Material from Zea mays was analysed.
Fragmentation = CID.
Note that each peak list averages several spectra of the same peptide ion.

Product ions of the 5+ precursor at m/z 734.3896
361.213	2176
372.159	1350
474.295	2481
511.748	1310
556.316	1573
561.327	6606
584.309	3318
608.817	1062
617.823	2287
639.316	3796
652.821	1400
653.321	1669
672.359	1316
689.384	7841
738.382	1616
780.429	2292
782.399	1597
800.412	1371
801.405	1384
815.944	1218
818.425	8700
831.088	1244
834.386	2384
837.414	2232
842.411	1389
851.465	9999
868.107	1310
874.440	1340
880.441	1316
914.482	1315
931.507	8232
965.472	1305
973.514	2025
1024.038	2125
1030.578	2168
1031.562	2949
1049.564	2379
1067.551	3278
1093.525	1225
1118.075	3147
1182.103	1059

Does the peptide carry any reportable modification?
No, nothing to report.

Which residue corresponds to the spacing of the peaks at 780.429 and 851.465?
Gap of 71.036 observed, consistent with residue mass 71.037 for alanine (A).

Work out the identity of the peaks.
ion	m/z
y3	361.213
y4	474.295
y5	561.327
y6	689.384
y7	818.425
y8	931.507
y9	1030.578
y14^2	815.944
y17^2	973.514
y18^2	1024.038
y19^2	1067.551
y20^2	1118.075
y21^2	1182.103
y23^3	831.088
b5	584.309
b7	780.429
b8	851.465
b10	1049.564
b12^2	617.823
b24^3	842.411
y6-NH3	672.359
y7-H2O	800.412
y7-NH3	801.405
y8-NH3	914.482
b12-H2O^2	608.817
a5	556.316
internal SFH	372.159

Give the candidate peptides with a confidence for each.
LVSFHPVAPTQGAQTSTSEVHVHNLVIEQSLVSR
Estimated probability: 0.99